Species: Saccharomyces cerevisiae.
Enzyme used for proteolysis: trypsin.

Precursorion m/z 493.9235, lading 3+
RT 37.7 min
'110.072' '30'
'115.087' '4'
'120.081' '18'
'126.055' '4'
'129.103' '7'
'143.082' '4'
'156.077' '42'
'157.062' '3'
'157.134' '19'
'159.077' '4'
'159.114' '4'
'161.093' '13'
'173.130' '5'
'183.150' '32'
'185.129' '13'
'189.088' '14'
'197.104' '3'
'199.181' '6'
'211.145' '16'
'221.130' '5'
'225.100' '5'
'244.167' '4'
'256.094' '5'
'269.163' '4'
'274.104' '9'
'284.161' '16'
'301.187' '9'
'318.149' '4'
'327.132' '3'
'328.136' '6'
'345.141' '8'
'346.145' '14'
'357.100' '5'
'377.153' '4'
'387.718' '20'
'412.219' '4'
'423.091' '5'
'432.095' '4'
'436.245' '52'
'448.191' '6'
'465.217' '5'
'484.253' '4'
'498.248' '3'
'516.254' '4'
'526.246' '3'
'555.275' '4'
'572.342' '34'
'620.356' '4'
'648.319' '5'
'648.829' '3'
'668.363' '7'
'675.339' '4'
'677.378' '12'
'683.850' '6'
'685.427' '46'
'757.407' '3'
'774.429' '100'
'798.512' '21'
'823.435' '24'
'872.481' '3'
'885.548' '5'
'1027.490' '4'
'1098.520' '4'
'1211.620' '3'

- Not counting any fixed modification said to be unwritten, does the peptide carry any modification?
  None.

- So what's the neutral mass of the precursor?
  Result 1478.749 Da; calc: (m/z − 1.00728) × 3.

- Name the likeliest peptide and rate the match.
    IATFSHPELTNIH | very high

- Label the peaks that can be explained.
  110.072 H immonium
120.081 F immonium
156.077 y1
157.134 a2
185.129 b2
269.163 y2
412.219 y7(2+)
484.253 y4
555.275 internal PELTN
648.319 y11(2+)
668.363 internal PELTNI
675.339 y12-17(2+)
683.850 y12(2+)
823.435 y7
1211.620 b11

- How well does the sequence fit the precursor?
  The error is -2.1 ppm relative to the theoretical m/z of 493.9245.

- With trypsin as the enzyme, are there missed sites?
  Zero.

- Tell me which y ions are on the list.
  y1, y2, y4, y7, y11 and y12.